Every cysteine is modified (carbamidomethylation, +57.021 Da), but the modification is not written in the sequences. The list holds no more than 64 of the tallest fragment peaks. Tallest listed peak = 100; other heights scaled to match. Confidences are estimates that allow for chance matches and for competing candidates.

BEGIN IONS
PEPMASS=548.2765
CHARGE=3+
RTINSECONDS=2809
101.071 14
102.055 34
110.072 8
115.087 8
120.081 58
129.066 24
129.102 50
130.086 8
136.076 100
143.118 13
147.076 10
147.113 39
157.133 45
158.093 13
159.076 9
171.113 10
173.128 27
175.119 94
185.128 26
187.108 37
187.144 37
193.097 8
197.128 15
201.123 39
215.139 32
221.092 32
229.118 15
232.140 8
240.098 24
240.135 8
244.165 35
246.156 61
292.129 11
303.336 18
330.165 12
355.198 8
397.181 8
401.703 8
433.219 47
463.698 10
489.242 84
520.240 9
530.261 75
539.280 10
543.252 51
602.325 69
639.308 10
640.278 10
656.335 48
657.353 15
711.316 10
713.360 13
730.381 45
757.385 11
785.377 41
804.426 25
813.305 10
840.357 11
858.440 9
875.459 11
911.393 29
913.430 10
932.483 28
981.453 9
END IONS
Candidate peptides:
1. QREELEQQINEAR: 99%
Elemental formula: C66H111N23O26 | Explained intensity: 36% | Cleavages seen: 8 of 12 | Measured neutral mass: 1641.808 Da | Stretches of unproven order: Q1-E4, N10-E11
What each peak is:
m/z 101.071: a1
m/z 102.055: imm(E)
m/z 158.093: y1-NH3
m/z 175.119: y1
m/z 246.156: y2
m/z 397.181: b3-NH3
m/z 489.242: y4
m/z 543.252: b4
m/z 602.325: y5
m/z 639.308: b5-NH3
m/z 656.335: b5
m/z 713.360: y6-NH3
m/z 730.381: y6
m/z 757.385: a6
m/z 785.377: b6
m/z 858.440: y7
m/z 913.430: b7

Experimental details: The digest was prepared with trypsin. What were the spectra measured on? Q Exactive HF.